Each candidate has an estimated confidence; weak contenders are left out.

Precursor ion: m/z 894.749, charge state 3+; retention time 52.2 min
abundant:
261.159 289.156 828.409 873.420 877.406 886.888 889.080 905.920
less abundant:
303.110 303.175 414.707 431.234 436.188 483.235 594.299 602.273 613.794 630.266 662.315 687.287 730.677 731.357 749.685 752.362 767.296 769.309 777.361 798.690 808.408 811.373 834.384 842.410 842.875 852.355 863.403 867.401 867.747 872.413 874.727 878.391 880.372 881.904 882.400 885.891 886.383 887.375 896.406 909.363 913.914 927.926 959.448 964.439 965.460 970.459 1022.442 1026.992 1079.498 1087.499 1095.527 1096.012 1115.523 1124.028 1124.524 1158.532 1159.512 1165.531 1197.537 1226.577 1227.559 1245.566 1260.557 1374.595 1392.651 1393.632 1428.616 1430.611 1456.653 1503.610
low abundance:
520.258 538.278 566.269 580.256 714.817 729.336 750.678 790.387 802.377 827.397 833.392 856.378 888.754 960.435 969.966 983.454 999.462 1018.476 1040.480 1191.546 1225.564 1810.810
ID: (+26)-VYM(ox)GHGGKPWVSDFNHPHYQAGR
Est. probability: 0.85
Runners-up: none of these (0.15)
Modifications: an acetaldehyde adduct on the N-terminus and oxidation on M3
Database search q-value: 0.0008
Observed mass: 2681.225 Da
Assigned peaks:
mz,ion
303.175,y3
431.234,y4
594.299,y5
731.357,y6
828.409,y7
414.707,y7(2+)
965.460,y8
483.235,y8(2+)
1079.498,y9
1226.577,y10
613.794,y10(2+)
1428.616,y12
714.817,y12(2+)
1810.810,y15
905.920,y15(2+)
969.966,y16(2+)
1026.992,y18(2+)
1095.527,y19(2+)
1124.028,y20(2+)
749.685,y20(3+)
1197.537,y21(2+)
289.156,b2
436.188,b3
630.266,b5
687.287,b6
872.413,b8
1456.653,b13
802.377,b14(2+)
927.926,b16(2+)
811.373,y7-NH3
1018.476,y18-NH3(2+)
1115.523,y20-NH3(2+)
566.269,b5-CH4SO
808.408,b8-CH4SO
662.315,b12-H2O(2+)
1245.566,b22-H2O(2+)
261.159,a2
602.273,a5
873.420,parent-CH4SO(3+)
888.754,parent-H2O(3+)
889.080,parent-NH3(3+)
1124.524,y20(2+) 13C

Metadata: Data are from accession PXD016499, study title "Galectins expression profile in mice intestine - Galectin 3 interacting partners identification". The specimen is from Mus musculus. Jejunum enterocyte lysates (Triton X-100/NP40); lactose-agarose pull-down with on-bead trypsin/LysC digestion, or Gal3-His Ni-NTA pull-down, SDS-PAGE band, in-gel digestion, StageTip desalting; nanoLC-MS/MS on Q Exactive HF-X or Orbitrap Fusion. Sample conditions: strain: C57BL/6; material: jejunum enterocytes. The digestion used trypsin. Acquired with HCD fragmentation.